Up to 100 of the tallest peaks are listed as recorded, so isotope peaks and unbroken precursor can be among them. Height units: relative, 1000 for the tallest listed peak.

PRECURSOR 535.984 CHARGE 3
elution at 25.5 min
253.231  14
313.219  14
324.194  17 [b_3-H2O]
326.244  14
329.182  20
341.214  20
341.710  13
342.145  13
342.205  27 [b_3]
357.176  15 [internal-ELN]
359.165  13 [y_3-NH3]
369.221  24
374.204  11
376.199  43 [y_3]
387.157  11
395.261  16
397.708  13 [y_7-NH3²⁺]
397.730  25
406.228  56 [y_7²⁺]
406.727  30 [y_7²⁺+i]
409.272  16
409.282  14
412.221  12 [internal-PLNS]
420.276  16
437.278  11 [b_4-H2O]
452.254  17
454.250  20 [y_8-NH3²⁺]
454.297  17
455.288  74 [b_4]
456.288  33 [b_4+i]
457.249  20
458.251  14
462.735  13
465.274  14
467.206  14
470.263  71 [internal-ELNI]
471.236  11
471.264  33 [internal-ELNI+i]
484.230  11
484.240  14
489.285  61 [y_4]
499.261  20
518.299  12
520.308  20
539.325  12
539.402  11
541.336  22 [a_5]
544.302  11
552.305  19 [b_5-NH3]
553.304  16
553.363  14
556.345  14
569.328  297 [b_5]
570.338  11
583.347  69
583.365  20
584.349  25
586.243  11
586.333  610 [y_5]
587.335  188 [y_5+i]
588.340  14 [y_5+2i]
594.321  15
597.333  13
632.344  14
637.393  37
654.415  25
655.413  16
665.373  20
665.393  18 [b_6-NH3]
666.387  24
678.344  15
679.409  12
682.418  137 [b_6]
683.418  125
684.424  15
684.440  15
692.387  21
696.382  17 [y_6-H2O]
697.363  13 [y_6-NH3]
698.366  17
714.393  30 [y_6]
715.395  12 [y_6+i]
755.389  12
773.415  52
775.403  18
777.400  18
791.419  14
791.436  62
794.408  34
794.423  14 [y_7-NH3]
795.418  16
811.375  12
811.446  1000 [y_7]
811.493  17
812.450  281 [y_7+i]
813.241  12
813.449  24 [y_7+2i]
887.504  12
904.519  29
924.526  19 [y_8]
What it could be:
1. LVELNIIPQPLNSR	very high
Modifications: none; Formula: C72H124N20O21; Share of listed intensity explained: 71%; Bond coverage: 9 of 13; Precursor neutral mass: 1604.930 Da; Order not shown by the fragments: L1-E3, N12-R14

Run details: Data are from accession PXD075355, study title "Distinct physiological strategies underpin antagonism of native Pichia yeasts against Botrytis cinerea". The study covers Pichia kudriavzevii and Pichia kluyveri. The study examines the physiological strategies by which native Pichia yeasts antagonise the grey mould fungus Botrytis cinerea. Proteomes of Pichia kluyveri and Pichia kudriavzevii grown in mono-culture were profiled by label-free proteomics; only one run per species is deposited here. Recorded for this sample: material: cells from culture; treatment: mono-culture. Cleaved with trypsin. Data acquired on timsTOF Pro.